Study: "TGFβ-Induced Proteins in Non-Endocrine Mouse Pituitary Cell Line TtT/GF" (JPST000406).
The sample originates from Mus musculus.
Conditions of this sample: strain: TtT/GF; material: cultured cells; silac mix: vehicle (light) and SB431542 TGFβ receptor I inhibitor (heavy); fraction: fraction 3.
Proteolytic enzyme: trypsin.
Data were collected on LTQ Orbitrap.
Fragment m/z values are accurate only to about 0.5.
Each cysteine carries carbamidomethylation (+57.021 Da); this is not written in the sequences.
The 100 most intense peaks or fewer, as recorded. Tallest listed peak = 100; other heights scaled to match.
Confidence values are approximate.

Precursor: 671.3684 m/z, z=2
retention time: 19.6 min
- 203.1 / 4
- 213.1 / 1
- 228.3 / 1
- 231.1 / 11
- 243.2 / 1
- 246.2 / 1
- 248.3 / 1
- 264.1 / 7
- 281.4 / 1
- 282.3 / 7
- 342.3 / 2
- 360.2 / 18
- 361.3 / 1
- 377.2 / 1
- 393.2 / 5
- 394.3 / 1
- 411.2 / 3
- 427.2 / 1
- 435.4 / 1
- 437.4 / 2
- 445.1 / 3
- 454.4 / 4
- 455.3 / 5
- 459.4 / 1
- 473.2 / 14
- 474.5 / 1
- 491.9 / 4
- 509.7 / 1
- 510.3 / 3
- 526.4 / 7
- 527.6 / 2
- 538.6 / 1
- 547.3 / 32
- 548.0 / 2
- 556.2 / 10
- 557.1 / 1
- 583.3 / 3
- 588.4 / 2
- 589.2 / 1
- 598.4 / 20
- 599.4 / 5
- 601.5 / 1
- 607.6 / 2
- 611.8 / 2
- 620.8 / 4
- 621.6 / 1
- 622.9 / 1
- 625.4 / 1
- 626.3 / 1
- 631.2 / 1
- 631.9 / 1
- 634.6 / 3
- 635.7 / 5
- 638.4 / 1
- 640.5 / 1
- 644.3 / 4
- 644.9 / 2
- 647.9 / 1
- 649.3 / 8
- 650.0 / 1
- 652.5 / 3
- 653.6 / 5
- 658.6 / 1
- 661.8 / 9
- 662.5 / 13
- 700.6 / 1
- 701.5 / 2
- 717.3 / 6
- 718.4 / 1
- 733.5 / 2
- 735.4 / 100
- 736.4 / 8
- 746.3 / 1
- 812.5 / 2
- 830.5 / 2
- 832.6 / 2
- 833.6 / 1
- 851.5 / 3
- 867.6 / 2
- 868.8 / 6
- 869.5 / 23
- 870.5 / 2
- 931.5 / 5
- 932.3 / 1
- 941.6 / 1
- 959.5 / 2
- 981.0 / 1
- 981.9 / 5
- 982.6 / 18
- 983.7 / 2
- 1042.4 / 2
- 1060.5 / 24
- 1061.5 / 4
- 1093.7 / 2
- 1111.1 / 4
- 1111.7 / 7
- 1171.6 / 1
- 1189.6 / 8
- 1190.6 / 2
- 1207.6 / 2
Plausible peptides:
* TEELK[Label:13C(6)]PQVEEK[Label:13C(6)] (prob. 0.99)
Chemical formula: C45[13C]12H96N14O22
Calculated mass: 1340.7226 Da
Mass error: -0.3 ppm
Intensity explained: 69%
Cleavages seen: 8 of 10
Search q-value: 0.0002
From protein: Ras GTPase-activating protein-binding protein 2 (G3bp2, P97379)
Residues: 206-216
Neutral mass: 1340.722 Da
Interpreted peaks: 735.4 y6, 547.3 y9-H2O^2, 1060.5 b9, 869.5 y7, 360.2 b3, 982.6 y8, 473.2 b4, 662.5 prec-H2O^2, 231.1 b2, 556.2 y9^2, 1189.6 b10, 736.4 y6 13C, 282.3 y2, 264.1 y2-H2O, 1111.7 y9, 717.3 y6-H2O, 931.5 b8, 455.3 b4-H2O, 393.2 y3-H2O, 491.9 y8^2, 203.1 a2, 1061.5 b9 13C, 851.5 y7-H2O, 411.2 y3, 445.1 a4, 510.3 y4, 1093.7 y9-H2O, 342.3 b3-H2O, 870.5 y7 13C, 983.7 y8 13C, 1190.6 b10 13C, 718.4 y6-H2O 13C, 361.3 b3 13C, 394.3 y3-H2O 13C, 932.3 b8 13C